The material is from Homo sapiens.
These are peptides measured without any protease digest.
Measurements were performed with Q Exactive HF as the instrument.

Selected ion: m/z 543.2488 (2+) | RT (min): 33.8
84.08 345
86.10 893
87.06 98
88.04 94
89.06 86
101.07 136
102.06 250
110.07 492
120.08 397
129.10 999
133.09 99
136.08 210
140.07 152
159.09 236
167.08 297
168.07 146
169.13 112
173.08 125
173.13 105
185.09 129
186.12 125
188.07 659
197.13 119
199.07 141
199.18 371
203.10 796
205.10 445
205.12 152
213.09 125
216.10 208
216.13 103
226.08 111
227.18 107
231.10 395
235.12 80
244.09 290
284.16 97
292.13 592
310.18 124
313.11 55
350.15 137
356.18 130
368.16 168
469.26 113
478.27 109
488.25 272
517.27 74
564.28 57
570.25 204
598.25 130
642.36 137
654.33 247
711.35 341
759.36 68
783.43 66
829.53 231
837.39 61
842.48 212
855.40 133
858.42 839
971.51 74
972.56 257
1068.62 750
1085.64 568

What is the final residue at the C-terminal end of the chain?
That is tryptophan (W).

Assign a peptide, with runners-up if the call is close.
TEETHPVSW, 0.99

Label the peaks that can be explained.
y(1) = 205.10, y(2) = 292.13, y(4) = 488.25, y(7) = 855.40, b(2) = 231.10, b(5) = 598.25, y(7)-H2O = 837.39, b(2)-H2O = 213.09, a(2) = 203.10, a(5) = 570.25, int(PVS) = 284.16, int(ETH-H2O) = 350.15, int(ETH) = 368.16, E immonium = 102.06, H immonium = 110.07, W immonium = 159.09
Likely interfering peptide: ILFGHENRV, charge 2, m/z 542.80; its peaks: b(2) = 227.18, y(4) = 517.27, y(5) = 654.33, y(6) = 711.35, y(7) = 858.42, y(8) = 971.51